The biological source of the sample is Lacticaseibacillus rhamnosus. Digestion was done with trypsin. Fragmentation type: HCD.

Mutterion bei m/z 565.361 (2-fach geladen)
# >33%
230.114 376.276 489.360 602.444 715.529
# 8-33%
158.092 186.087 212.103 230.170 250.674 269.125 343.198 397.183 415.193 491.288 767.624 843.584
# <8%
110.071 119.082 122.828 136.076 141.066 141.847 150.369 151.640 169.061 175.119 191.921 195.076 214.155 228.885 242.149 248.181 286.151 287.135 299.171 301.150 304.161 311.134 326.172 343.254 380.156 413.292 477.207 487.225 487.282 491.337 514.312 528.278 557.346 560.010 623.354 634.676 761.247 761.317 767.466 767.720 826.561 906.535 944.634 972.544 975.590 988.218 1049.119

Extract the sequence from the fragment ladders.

Neutral mass 1128.707 Da (precursor m/z 565.361, 2+).

Take water plus a proton (19.018) as the start and read the y series from the C-terminus:
y1 376.276: +357.258 = K(+229.16)
y2 489.360: +113.084 = L/I
y3 602.444: +113.084 = L/I
y4 715.529: +113.085 = L/I
y5 843.584: +128.055 = Q
y6 944.634: +101.050 = T
The gap from the last y ion to the whole peptide (MH+) is 185.08, which corresponds to perhaps A + N, or G + Q (order unknown)

We read the b series from the N-terminus, starting from a proton (1.007):
b2 186.087: +185.080 = perhaps A + N, or G + Q (order unknown)
b3 287.135: +101.048 = T
b4 415.193: +128.058 = Q
b5 528.278: +113.085 = L/I
Gap between the last b ion and the whole peptide (MH+, less water): 583.43 = a gap that this step does not resolve

Result: <185.080>TQLLLK(+229.16), incomplete where a mass is shown. L is written for L/I.

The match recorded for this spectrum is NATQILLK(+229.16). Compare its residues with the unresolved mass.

185.080 Da is NA, whose residues add up to 185.080.
Its calculated mass is 1128.707 Da, and the precursor gives 1128.707.

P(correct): 0.99
Fragment matches: 158.092 -> a2; 169.061 -> b2-NH3; 186.087 -> b2; 212.103 -> int. TQ-H2O; 214.155 -> int. QI-CO; 230.114 -> int. TQ; 230.170 -> intact tag; 242.149 -> int. QI; 269.125 -> b3-H2O; 287.135 -> b3; 301.150 -> int. ATQ; 343.198 -> int. TQI; 376.276 -> y1; 397.183 -> b4-H2O; 415.193 -> b4; 489.360 -> y2; 528.278 -> b5; 602.444 -> y3; 623.354 -> b6-H2O; 715.529 -> y4; 826.561 -> y5-NH3; 843.584 -> y5; 944.634 -> y6